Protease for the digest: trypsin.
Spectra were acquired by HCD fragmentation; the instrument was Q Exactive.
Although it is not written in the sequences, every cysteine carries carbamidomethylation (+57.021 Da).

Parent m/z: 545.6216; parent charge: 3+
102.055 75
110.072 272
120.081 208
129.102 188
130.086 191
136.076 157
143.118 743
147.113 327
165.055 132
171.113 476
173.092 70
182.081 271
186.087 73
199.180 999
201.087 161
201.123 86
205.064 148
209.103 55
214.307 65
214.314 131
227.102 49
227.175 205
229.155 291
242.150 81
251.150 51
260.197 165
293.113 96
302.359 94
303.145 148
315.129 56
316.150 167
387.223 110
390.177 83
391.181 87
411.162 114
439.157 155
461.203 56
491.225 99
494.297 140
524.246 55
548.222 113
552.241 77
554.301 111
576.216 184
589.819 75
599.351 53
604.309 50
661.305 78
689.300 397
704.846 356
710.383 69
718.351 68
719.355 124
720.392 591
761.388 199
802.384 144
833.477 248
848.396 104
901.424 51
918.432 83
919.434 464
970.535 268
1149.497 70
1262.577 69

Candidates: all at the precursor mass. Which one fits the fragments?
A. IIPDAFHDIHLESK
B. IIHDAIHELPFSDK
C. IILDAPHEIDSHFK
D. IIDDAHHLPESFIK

The answer is D. Matched b and y ions by option: 4 for A, 4 for B, 4 for C and 12 for D.

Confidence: confident, 99%
Marked peaks:
E immonium 102.06
H immonium 110.07
F immonium 120.08
y1-H2O 129.10
y1-NH3 130.09
y1 147.11
a2 199.18
int(AH) 209.10
int(PE) 227.10
b2 227.18
int(HL) 251.15
y2 260.20
int(DDAH) 439.16
int(PESF) 461.20
y4 494.30
y9++ 554.30
y10++ 589.82
y12++ 704.85
y6 720.39
y13++ 761.39
b7 802.38
y7 833.48
y8 970.54